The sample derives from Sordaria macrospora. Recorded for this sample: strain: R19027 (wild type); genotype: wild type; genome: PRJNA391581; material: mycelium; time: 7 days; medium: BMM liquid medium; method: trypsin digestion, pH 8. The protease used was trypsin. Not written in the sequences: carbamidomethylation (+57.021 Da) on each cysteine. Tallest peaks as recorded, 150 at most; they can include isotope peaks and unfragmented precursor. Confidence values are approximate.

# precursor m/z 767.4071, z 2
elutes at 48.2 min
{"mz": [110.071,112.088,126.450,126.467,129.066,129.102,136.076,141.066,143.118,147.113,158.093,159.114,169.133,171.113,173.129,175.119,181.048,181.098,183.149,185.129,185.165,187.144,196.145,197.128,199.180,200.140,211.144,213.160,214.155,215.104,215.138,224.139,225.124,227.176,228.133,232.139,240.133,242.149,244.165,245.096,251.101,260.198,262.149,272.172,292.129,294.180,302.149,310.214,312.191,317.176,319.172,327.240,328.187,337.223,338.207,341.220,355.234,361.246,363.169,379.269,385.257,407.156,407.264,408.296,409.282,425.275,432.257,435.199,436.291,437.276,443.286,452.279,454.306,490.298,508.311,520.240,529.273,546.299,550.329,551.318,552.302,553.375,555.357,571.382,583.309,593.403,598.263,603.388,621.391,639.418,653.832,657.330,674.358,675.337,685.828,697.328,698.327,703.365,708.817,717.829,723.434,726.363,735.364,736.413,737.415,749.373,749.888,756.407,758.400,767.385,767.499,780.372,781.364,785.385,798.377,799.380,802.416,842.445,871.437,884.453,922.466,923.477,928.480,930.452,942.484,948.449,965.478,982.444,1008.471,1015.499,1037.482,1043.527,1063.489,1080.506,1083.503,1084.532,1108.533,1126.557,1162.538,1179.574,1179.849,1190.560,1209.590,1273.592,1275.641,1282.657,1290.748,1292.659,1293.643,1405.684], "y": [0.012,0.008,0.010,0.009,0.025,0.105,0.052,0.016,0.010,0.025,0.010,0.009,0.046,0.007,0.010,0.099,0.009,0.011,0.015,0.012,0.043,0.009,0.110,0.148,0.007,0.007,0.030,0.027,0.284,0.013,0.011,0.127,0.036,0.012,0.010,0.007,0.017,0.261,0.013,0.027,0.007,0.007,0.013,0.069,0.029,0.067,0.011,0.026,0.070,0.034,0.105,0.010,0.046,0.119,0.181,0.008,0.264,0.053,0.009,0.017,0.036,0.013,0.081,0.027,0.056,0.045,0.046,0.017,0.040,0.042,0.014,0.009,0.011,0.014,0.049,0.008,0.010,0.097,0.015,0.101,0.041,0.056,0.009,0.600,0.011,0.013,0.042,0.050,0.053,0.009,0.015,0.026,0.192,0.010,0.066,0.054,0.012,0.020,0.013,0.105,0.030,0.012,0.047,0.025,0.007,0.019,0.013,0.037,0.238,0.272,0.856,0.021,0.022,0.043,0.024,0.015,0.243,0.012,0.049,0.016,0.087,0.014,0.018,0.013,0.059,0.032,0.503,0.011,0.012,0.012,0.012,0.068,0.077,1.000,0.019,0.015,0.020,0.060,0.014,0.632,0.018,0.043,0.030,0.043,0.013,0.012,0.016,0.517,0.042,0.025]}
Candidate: QLLVDYQQNLGSR (almost certain)
Mods: none
Chemical formula: C66H108N20O22
Explained intensity: 55%
Backbone bonds with an ion: 11 of 12
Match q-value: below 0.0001
Measured neutral mass: 1532.800 Da
Peak identities: [(1080.506, "y9"), (1179.574, "y10"), (1292.659, "y11"), (965.478, "y8"), (214.155, "a2"), (355.234, "b3"), (242.149, "b2"), (802.416, "y7"), (758.400, "p-H2O²⁺"), (674.358, "y6"), (338.207, "b3-NH3"), (224.139, "b2-H2O"), (337.223, "b3-H2O"), (319.172, "y3"), (551.318, "b5-H2O"), (175.119, "y1"), (546.299, "y5"), (1063.489, "y9-NH3"), (136.076, "immonium Y"), (432.257, "y4"), (328.187, "internal LVD"), (785.385, "y7-NH3"), (185.165, "internal LV-CO"), (437.276, "b4-NH3"), (552.302, "b5-NH3"), (436.291, "b4-H2O"), (225.124, "b2-NH3"), (948.449, "y8-NH3"), (292.129, "internal YQ"), (213.160, "internal LV"), (657.330, "y6-NH3"), (1084.532, "b9-H2O"), (1162.538, "y10-NH3"), (1275.641, "y11-NH3"), (215.104, "internal VD"), (407.156, "internal DYQ"), (262.149, "y2"), (227.176, "internal LL"), (842.445, "b7-H2O"), (302.149, "y3-NH3"), (454.306, "b4"), (228.133, "internal NL"), (143.118, "internal LG-CO"), (529.273, "y5-NH3"), (158.093, "y1-NH3"), (327.240, "a3"), (112.088, "immonium R-NH3"), (200.140, "internal NL-CO"), (171.113, "internal LG"), (199.180, "internal LL-CO")]